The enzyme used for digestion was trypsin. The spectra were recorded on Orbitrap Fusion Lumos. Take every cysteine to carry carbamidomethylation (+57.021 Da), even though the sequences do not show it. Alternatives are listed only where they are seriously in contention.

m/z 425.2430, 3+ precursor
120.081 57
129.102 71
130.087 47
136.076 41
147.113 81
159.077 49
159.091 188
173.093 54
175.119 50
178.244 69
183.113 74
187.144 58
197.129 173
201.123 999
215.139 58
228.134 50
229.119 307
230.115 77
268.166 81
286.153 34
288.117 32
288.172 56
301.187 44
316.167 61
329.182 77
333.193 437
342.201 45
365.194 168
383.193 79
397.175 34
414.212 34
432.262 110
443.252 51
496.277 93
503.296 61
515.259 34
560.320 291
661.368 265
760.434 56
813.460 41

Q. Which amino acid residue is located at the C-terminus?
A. Lysine (K).

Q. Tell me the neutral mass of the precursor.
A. 1272.707 Da. Working: subtract the proton mass 1.00728 from the m/z, then multiply by 3.

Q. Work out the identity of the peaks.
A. 201.123 (a2), 333.193 (y2), 229.119 (b2), 560.320 (y5), 661.368 (y6), 159.091 (imm(W)), 197.129 (internal LT-H2O), 432.262 (y3), 496.277 (b5-H2O), 147.113 (y1), 230.115 (internal TGA), 329.182 (internal AVTG), 129.102 (y1-H2O), 503.296 (y4), 316.167 (y2-NH3), 215.139 (internal LT), 187.144 (internal LT-CO), 760.434 (y7), 173.093 (internal TA), 443.252 (b4), 228.134 (internal GAV), 159.077 (internal TG), 130.087 (y1-NH3), 342.201 (b3), 813.460 (y8-H2O), 286.153 (internal VW), 414.212 (internal GAVW)

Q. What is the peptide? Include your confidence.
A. DLLTAVTGAVWK (very high, 99%)

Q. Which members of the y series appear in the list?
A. y1, y2, y3, y4, y5, y6 and y7.